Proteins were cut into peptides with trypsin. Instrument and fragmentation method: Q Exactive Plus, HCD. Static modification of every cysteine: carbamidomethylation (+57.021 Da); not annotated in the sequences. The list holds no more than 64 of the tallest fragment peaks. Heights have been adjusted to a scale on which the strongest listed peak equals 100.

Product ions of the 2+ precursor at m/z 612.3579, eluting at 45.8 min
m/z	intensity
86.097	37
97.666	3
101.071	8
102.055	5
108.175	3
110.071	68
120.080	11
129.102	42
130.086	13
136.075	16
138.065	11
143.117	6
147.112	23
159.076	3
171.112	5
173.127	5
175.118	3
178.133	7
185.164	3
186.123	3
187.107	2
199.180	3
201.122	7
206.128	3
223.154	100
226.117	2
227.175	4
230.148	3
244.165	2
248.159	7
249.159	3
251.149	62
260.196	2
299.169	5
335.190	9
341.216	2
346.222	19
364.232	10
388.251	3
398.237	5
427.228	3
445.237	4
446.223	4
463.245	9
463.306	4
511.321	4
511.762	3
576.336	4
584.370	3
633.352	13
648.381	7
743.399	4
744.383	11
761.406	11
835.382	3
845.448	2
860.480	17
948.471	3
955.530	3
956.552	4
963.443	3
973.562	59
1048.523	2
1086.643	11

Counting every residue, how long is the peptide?
It has 11 residues.

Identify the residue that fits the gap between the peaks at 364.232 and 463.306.
The interval measures 99.074 and matches valine (V), residue mass 99.068.

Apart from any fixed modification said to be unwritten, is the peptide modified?
The answer is no.

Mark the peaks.
m/z 86.10: imm L/I
m/z 101.07: imm Q
m/z 110.07: imm H
m/z 129.10: y1-18
m/z 130.09: y1-17
m/z 143.12: GL-28 internal
m/z 147.11: y1
m/z 171.11: GL internal
m/z 199.18: IL-28 internal
m/z 223.15: a2
m/z 227.18: IL internal
m/z 230.15: y2-18
m/z 248.16: y2
m/z 251.15: b2
m/z 299.17: QGL internal
m/z 335.19: y3
m/z 341.22: LVQ internal
m/z 346.22: b3-18
m/z 364.23: b3
m/z 398.24: LVQG internal
m/z 427.23: QGLQ internal
m/z 445.24: y4-18
m/z 446.22: y4-17
m/z 463.25: y4
m/z 463.31: b4
m/z 576.34: y5
m/z 633.35: y6
m/z 648.38: b6
m/z 743.40: y7-18
m/z 744.38: y7-17
m/z 761.41: y7
m/z 860.48: y8
m/z 973.56: y9
m/z 1086.64: y10

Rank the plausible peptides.
HILVQGLQSTK
Confidence in the match: 0.99